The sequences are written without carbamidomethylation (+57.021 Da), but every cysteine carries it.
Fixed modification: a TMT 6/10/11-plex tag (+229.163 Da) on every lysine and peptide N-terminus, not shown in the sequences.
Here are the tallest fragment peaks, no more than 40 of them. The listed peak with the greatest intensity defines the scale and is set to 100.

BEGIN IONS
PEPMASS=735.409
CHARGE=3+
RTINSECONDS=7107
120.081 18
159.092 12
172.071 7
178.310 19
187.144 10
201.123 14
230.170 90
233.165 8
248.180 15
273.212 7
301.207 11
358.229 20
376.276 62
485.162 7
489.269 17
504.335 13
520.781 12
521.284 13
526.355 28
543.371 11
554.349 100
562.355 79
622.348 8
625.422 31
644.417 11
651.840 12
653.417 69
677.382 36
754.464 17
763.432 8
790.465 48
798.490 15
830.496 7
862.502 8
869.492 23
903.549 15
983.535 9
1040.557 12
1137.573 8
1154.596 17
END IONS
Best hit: AGPVVTDNGNFILDWK [0.99]
Mods: only the fixed ones; Chemical formula: C96[13C]8H160N22[15N]2O28; Theoretical neutral mass: 2203.2043 Da; Intensity explained: 81%; Bonds covered: 14 of 15; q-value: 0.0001; Protein's organism: Mus musculus; Neutral mass: 2203.205 Da; Residues the ladder does not order: P3-V4
Explained peaks:
m/z 554.349: b4
m/z 230.170: tag ion
m/z 562.355: y2
m/z 653.417: b5
m/z 376.276: y1
m/z 790.465: y4
m/z 677.382: y3
m/z 625.422: a5
m/z 526.355: a4
m/z 869.492: b7
m/z 358.229: b2
m/z 120.081: imm F
m/z 1154.596: b10
m/z 754.464: b6
m/z 489.269: int(FILD)
m/z 903.549: y5
m/z 201.123: int(VT)
m/z 159.092: imm W
m/z 1040.557: b9
m/z 301.207: b1
m/z 983.535: b8
m/z 1137.573: b10-NH3
m/z 172.071: int(NG)
m/z 273.212: a1

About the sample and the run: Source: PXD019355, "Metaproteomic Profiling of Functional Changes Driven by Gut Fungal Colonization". Sample origin: Mus musculus. Sample details: material: jejunal tissue. Digestion was done with trypsin. Data were collected with HCD fragmentation on Orbitrap Fusion Lumos.